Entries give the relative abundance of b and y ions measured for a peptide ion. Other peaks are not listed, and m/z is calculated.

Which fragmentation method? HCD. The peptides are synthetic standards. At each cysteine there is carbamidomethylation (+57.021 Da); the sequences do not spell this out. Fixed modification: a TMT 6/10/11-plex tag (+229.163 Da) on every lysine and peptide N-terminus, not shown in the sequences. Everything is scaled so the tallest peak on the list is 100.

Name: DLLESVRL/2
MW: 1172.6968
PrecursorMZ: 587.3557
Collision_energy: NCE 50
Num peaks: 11
132.102 4 y1
288.203 7 y2
345.197 100 b1
458.281 69 b2
474.303 11 y4
571.365 53 b3
603.346 10 y5
700.408 48 b4
716.430 30 y6
787.440 18 b5
829.514 13 y7

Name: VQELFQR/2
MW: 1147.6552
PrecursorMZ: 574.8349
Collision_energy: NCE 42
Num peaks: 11
175.119 89 y1
303.178 13 y2
329.239 43 b1
450.246 10 y3
457.297 39 b2
563.330 23 y4
586.340 100 b3
692.373 6 y5
699.424 47 b4
820.431 14 y6
846.492 10 b5

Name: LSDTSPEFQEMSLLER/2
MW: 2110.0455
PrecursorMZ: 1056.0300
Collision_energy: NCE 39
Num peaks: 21
175.119 65 y1
304.162 8 y2
343.254 53 b1
417.246 8 y3
430.286 23 b2
530.330 6 y4
545.313 100 b3
617.362 8 y5
646.361 27 b4
733.393 49 b5
748.402 29 y6
877.445 9 y7
959.488 36 b7
1005.503 4 y8
1106.557 13 b8
1152.572 17 y9
1234.615 8 b9
1363.658 5 b10
1378.667 28 y11
1465.699 10 y12
1566.747 22 y13

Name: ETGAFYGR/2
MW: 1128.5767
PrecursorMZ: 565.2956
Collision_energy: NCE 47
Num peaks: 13
175.119 80 y1
232.140 20 y2
359.213 40 b1
395.204 13 y3
460.260 13 b2
517.282 60 b3
542.272 6 y4
588.319 100 b4
613.309 4 y5
670.331 10 y6
735.387 20 b5
771.378 15 y7
898.451 1 b6

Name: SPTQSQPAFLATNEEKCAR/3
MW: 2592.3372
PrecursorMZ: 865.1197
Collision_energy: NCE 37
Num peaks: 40
175.119 29 y1
246.156 11 y2
317.202 74 b1
382.226 16 y4^2+
406.187 5 y3
446.747 13 y5^2+
511.269 3 y6^2+
515.303 26 b3
568.290 5 y7^2+
618.814 13 y8^2+
643.361 45 b4
654.332 11 y9^2+
710.874 13 y10^2+
730.393 39 b5
763.445 13 y4
784.409 16 y11^2+
819.927 5 y12^2+
858.452 100 b6
868.454 61 y13^2+
892.487 11 y5
932.483 5 y14^2+
955.505 3 b7
975.999 11 y15^2+
1021.530 8 y6
1026.542 24 b8
1040.028 3 y16^2+
1090.552 3 y17^2+
1135.573 18 y7
1139.078 24 y18^2+
1173.610 13 b9
1174.601 11 b17^2+
1236.620 34 y8
1286.694 5 b10
1307.657 42 y9
1357.731 5 b11
1420.742 24 y10
1567.810 16 y11
1572.822 8 b13
1638.847 5 y12
1735.900 26 y13

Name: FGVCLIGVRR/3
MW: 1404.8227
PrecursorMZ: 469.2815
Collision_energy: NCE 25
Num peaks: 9
175.119 83 y1
300.701 33 y5^2+
434.260 17 b2
487.310 100 y4
533.328 83 b3
600.394 33 y5
616.363 100 b9^2+
693.359 100 b4
806.443 100 b5

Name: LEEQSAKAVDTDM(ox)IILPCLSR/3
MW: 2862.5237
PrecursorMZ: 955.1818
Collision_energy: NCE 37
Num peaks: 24
175.119 24 y1
262.151 3 y2
343.254 32 b1
375.235 5 y3
472.297 26 b2
601.339 24 b3
622.866 42 b7^2+
632.318 58 y5
658.385 47 b8^2+
707.919 26 b9^2+
729.398 18 b4
745.403 29 y6
765.432 100 b10^2+
815.956 6 b11^2+
816.430 16 b5
858.487 24 y7
873.470 77 b12^2+
887.467 11 b6
946.987 18 b13^2+
1003.529 6 b14^2+
1060.072 5 b15^2+
1118.606 5 y9
1165.140 5 b17^2+
1315.762 5 b8

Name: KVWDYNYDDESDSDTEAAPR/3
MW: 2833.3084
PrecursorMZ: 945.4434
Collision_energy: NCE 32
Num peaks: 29
175.119 4 y1
272.172 15 y2
343.209 6 y3
343.752 11 b2^2+
414.246 22 y4
436.792 10 b3^2+
494.305 100 b4^2+
543.289 4 y5
575.837 20 b5^2+
587.428 7 b1
632.858 55 b6^2+
644.336 29 y6
714.390 17 b7^2+
759.363 7 y7
771.903 52 b8^2+
829.417 47 b9^2+
846.395 29 y8
893.938 27 b10^2+
937.454 8 b11^2+
961.422 10 y9
987.603 10 b4
994.968 20 b12^2+
1048.454 17 y10
1095.997 13 b14^2+
1177.497 15 y11
1211.042 5 b16^2+
1264.709 3 b6
1292.524 11 y12
1407.551 12 y13